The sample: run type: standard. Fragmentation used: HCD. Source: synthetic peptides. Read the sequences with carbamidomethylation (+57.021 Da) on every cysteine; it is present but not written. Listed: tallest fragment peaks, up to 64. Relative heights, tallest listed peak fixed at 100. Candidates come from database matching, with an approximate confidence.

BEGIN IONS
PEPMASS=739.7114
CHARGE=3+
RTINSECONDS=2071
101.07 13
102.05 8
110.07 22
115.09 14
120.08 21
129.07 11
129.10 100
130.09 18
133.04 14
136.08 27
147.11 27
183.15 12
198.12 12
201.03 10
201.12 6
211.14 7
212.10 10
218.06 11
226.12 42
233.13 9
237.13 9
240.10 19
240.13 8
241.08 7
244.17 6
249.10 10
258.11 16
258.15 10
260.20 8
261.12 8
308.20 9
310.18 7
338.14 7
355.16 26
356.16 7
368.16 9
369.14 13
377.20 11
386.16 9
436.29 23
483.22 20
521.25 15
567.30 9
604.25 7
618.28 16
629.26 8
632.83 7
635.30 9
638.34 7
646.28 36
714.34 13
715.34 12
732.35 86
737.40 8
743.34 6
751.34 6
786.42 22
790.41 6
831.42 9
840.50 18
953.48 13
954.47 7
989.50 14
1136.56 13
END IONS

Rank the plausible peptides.
PQEQYPPLKFGTVPNGSTEK
Chance of being right: 0.99

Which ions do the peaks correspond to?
{"y1-H2O": 129.10, "y7": 732.35, "b2": 226.12, "b5": 646.28, "imm Y": 136.08, "y1": 147.11, "b3": 355.16, "int PPLK": 436.29, "y15++": 786.42, "imm F": 120.08, "b4": 483.22, "int QE-H2O": 240.10, "y1-NH3": 130.09, "y6-NH3": 618.28, "int QE": 258.11, "y5": 521.25, "y10": 989.50, "y7-H2O": 714.34, "b8": 953.48, "y11": 1136.56, "imm Q": 101.07, "y7-NH3": 715.34, "int PL-CO": 183.15, "a2": 198.12, "y3": 377.20, "y2-H2O": 258.15, "int PN": 212.10, "y6": 635.30, "int PPL": 308.20, "int YP-CO": 233.13, "y8": 831.42, "int YP": 261.12, "imm E": 102.05, "b5-NH3": 629.26, "int PNGS": 356.16, "b3-NH3": 338.14, "y12++": 632.83, "int PL": 211.14, "b6": 743.34, "int TV": 201.12}

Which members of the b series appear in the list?
b2, b3, b4, b5, b6 and b8.

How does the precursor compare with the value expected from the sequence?
Theory gives m/z 739.7111; the error is then +0.5 ppm.

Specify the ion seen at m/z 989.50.
The peak at m/z 989.50 belongs to y10, i.e. the last 10 residues (GTVPNGSTEK), charge 1+.